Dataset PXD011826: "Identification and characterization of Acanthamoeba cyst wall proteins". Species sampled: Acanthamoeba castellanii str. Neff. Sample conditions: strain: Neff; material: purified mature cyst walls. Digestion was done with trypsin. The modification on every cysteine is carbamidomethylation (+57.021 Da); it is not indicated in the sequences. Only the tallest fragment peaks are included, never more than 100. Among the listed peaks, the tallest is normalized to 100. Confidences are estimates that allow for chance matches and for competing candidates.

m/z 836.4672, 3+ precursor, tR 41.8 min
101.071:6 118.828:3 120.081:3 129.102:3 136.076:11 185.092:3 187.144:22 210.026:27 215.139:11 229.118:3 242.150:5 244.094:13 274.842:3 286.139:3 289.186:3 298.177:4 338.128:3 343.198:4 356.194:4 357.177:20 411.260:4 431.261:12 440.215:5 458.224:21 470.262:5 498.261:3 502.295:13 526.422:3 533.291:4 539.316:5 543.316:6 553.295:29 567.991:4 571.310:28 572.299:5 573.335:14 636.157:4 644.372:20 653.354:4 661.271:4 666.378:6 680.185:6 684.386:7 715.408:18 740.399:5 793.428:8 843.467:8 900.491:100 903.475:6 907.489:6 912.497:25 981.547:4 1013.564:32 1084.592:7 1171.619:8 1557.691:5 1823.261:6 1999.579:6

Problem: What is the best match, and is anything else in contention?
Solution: TIQDIIPSLLQNSALGQAAAAAAAAK, very high, 99%

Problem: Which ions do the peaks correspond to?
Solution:
* 289.186 = y3
* 431.261 = y5
* 502.295 = y6
* 573.335 = y7
* 644.372 = y8
* 715.408 = y9
* 843.467 = y10
* 900.491 = y11
* 1013.564 = y12
* 1084.592 = y13
* 912.497 = y20^2
* 215.139 = b2
* 343.198 = b3
* 458.224 = b4
* 571.310 = b5
* 684.386 = b6
* 981.547 = b9
* 129.102 = y1-H2O
* 440.215 = b4-H2O
* 553.295 = b5-H2O
* 666.378 = b6-H2O
* 187.144 = a2
* 543.316 = a5
* 185.092 = int PS
* 229.118 = int DI
* 242.150 = int IQ
* 244.094 = int QD
* 298.177 = int IPS
* 356.194 = int LQN
* 357.177 = int IQD
* 411.260 = int IIPS
* 470.262 = int IQDI
* 539.316 = int PSLLQ
* 101.071 = imm Q

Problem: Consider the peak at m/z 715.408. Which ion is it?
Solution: The peak at m/z 715.408 belongs to y9, i.e. the last 9 residues (AAAAAAAAK), charge 1+.

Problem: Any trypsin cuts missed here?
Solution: Missed cleavages: none.